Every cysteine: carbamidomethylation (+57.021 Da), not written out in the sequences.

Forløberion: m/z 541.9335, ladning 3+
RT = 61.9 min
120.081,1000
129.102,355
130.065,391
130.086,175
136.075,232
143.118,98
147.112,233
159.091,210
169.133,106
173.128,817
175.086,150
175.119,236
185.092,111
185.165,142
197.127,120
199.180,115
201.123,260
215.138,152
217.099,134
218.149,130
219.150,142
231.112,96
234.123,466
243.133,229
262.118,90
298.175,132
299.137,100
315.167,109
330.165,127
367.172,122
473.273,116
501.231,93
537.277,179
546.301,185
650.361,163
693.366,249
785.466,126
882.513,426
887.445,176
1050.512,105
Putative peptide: TVLEMYGHFSGINR 90%
Mods: none; Elemental formula: C72H110N20O21S; Calculated monoisotopic mass: 1622.7875 Da; Precursor mass error: -5.4 ppm; Intensity explained: 38%; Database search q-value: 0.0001; Protein match: Inositol hexakisphosphate and diphosphoinositol-pentakisphosphate kinase 2 (Ppip5k2, Q6ZQB6); Species: Mus musculus; Residues whose order the peaks leave open: T1-V2, L3-M5, G7-H8, S10-N13
Fragment annotation: 120.08 [F immonium] | 136.08 [Y immonium] | 173.13 [a2] | 175.12 [y1] | 201.12 [b2] | 546.30 [y5] | 693.37 [y6] | 887.45 [y8] | 1050.51 [y9]

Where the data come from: In terms of species, the sample is from Mus musculus. Sample details: material: male germ cells; fraction: fraction 5. The sample was digested using trypsin. Recorded with HCD fragmentation (instrument: Q Exactive HF).